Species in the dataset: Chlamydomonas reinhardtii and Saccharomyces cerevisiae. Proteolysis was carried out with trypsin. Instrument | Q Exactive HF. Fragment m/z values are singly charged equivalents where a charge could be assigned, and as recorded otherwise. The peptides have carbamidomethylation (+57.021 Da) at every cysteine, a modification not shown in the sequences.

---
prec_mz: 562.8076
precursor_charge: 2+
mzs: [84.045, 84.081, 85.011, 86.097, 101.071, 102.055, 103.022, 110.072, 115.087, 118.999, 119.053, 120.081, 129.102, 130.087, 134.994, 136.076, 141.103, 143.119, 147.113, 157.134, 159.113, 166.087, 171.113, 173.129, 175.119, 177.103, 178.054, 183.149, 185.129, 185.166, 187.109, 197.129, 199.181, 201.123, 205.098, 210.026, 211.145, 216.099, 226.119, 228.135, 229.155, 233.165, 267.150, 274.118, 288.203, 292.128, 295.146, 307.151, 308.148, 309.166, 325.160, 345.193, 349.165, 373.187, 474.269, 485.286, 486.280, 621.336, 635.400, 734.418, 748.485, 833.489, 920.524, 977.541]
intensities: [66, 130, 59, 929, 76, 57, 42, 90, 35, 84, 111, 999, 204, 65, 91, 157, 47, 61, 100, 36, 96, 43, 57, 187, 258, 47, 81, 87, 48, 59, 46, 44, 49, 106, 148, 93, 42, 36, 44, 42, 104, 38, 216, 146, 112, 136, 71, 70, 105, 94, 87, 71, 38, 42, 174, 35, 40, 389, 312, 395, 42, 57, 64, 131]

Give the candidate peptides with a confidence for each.
FGSVLFGELR
P(correct): 99%

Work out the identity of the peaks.
| m/z | ion |
|---|---|
| 175.119 | y1 |
| 288.203 | y2 |
| 474.269 | y4 |
| 621.336 | y5 |
| 734.418 | y6 |
| 833.489 | y7 |
| 920.524 | y8 |
| 977.541 | y9 |
| 205.098 | b2 |
| 292.128 | b3 |
| 274.118 | b3-18 |
| 373.187 | b4-18 |
| 177.103 | a2 |
| 159.113 | SV-28 internal |
| 187.109 | SV internal |
| 84.045 | imm(E-18) |
| 86.097 | imm(L/I) |
| 102.055 | imm(E) |
| 120.081 | imm(F) |